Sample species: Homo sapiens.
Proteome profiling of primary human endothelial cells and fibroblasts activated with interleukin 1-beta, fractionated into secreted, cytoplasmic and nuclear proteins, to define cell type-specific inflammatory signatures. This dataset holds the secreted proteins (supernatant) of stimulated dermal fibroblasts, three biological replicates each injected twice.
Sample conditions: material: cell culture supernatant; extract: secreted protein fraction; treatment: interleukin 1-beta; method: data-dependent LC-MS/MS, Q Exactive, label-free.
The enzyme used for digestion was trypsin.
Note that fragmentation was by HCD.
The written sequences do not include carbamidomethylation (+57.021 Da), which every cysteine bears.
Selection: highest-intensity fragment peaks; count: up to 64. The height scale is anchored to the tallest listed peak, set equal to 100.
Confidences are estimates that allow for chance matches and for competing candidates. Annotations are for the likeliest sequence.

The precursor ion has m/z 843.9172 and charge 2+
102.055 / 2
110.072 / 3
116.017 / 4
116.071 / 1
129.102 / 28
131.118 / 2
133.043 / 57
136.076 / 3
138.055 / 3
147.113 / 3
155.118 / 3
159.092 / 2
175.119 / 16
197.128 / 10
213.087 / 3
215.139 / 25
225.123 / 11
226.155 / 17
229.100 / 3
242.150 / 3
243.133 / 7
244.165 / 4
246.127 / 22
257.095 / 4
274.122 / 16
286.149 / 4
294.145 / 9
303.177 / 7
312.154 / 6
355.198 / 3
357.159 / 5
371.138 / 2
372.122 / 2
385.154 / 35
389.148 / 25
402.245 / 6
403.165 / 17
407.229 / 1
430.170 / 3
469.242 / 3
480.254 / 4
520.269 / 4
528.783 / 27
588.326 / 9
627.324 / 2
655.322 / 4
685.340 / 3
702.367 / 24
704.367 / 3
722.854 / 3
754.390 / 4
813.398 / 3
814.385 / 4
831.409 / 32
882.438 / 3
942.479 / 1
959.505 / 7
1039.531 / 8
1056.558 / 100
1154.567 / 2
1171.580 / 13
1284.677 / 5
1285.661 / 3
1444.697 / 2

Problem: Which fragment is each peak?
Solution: [(102.055, "a1"), (133.043, "imm(C(cam))"), (159.092, "imm(W)"), (175.119, "y1"), (213.087, "internal DP"), (215.139, "a2"), (225.123, "b2-H2O"), (226.155, "internal PK"), (243.133, "b2"), (246.127, "internal LC-CO"), (274.122, "internal LC"), (286.149, "y2-NH3"), (303.177, "y2"), (355.198, "internal PKE"), (385.154, "b3-H2O"), (389.148, "internal CLD"), (402.245, "y3"), (403.165, "b3"), (430.170, "internal ENW"), (469.242, "internal PKEN"), (480.254, "y7++"), (520.269, "y8-NH3++"), (528.783, "y8++"), (588.326, "y4"), (655.322, "internal PKENW"), (685.340, "y5-NH3"), (702.367, "y5"), (722.854, "y11++"), (754.390, "internal PKENWV"), (813.398, "y6-H2O"), (814.385, "y6-NH3"), (831.409, "y6"), (942.479, "y7-NH3"), (959.505, "y7"), (1039.531, "y8-NH3"), (1056.558, "y8"), (1154.567, "y9-NH3"), (1171.580, "y9"), (1284.677, "y10"), (1444.697, "y11")]

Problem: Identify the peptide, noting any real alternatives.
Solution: ELCLDPKENWVQR (prob. 99%)